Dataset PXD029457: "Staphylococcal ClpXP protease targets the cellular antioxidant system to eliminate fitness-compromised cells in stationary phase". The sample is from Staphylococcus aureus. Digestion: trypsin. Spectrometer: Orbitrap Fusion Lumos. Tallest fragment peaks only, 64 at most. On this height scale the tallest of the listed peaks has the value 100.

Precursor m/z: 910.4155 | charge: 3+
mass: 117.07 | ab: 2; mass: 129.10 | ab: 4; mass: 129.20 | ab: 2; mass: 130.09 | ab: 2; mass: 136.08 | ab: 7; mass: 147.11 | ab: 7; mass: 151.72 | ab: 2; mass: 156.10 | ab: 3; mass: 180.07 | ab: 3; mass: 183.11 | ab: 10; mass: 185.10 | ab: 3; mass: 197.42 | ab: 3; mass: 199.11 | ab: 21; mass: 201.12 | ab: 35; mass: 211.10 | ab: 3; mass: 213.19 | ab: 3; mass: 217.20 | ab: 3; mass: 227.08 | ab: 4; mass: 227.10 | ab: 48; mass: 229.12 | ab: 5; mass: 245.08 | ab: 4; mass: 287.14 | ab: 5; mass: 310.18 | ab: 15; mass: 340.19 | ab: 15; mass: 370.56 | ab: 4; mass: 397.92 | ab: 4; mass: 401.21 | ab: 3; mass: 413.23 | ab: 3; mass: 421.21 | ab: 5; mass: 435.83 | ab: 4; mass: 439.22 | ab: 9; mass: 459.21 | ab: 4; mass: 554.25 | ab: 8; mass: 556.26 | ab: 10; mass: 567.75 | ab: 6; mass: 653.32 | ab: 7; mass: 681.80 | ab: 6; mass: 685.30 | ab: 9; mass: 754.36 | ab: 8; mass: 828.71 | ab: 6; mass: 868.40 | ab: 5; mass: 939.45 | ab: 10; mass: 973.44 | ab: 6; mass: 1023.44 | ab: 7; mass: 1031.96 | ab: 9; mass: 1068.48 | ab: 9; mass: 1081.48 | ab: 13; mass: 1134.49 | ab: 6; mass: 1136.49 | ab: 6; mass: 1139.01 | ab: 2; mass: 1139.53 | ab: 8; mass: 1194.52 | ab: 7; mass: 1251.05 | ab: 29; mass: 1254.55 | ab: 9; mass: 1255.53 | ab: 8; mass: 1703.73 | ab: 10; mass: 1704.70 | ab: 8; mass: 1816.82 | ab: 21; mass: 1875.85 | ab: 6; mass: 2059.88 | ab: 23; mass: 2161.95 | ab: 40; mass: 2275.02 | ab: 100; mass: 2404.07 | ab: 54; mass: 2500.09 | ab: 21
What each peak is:
* 147.11 = y1 +K
* 310.18 = y2 +Y
* 439.22 = y3 +E
* 554.25 = y4 +D
* 653.32 = y5 +V
* 754.36 = y6 +T
* 868.40 = y7 +N
* 939.45 = y8 +A
* 1068.48 = y9 +E
* 1139.53 = y10 +A
* 1254.55 = y11 +D
* 1703.73 = y15
* 1816.82 = y16 +I
* 973.44 = y17^2 +E
* 2161.95 = y19 +TD
* 1081.48 = y19^2
* 2275.02 = y20 +L
* 2404.07 = y21 +E
* 1251.05 = y22^2 +P
* 229.12 = b2 +EV
* 129.10 = y1-18
* 130.09 = y1-17
* 421.21 = y3-18
* 211.10 = b2-18
* 2059.88 = b19-17
* 201.12 = a2
* 199.11 = int PE-28
* 227.10 = int PE
* 245.08 = int DE
* 340.19 = int PEL
* 459.21 = int ELTD
* 556.26 = int PELTD
* 136.08 = immonium Y
Call: EVPELTDEIANELDAEANTVDEYK, carrying a sodium ion in place of a proton (+21.982 Da) at an undetermined site
Confidence: 0.90
Other possibilities: none
Protein match: Trigger factor (tig, P66934) | Protein positions: 246-269 | Observed mass: 2728.225 Da